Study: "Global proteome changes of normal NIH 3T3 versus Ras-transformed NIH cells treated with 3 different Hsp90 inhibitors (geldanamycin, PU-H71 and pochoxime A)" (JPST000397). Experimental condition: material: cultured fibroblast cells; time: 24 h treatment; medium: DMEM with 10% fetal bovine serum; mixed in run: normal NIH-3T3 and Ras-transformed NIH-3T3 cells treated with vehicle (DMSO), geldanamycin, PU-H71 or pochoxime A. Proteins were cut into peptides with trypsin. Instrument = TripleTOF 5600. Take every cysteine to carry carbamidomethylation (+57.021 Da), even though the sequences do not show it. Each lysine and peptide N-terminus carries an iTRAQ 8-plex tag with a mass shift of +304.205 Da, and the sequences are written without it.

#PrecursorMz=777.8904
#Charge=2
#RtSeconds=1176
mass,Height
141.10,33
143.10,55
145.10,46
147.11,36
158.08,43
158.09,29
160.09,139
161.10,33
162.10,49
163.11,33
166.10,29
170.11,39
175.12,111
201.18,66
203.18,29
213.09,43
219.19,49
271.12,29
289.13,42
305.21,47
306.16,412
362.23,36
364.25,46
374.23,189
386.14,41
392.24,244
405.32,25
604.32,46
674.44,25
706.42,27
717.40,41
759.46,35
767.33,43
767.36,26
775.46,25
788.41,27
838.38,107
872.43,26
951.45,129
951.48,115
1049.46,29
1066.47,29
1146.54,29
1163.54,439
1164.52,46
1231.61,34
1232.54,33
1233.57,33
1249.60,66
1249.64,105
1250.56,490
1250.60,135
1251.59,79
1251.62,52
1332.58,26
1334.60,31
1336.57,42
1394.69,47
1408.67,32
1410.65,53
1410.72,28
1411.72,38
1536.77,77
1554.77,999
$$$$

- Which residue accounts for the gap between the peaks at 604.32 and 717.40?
  That is a gap of 113.08, so it matches leucine or isoleucine (L/I) (residue mass 113.08).

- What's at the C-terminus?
  R = arginine.

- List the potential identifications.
    SPDIASASTDMR (confidence 0.99)

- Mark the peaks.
  175.12 = y1, 289.13 = y2-NH3, 305.21 = tag ion, 306.16 = y2, 364.25 = a1, 392.24 = b1, 604.32 = b3, 717.40 = b4, 767.33 = y7, 838.38 = y8, 951.45 = y9, 1049.46 = y10-NH3, 1066.47 = y10, 1163.54 = y11, 1231.61 = b10-H2O, 1249.60 = b10, 1554.77 = prec

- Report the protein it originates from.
  Cordon-bleu protein-like 1 (Cobll1, Q3UMF0), residues 521 to 532.

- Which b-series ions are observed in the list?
  b1, b3, b4 and b10.

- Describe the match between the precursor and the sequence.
  A theoretical m/z of 777.8904 puts the error at 0.0 ppm.

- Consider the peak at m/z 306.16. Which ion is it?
  Assignment for m/z 306.16: y2, i.e. the last 2 residues (MR), charge 1+.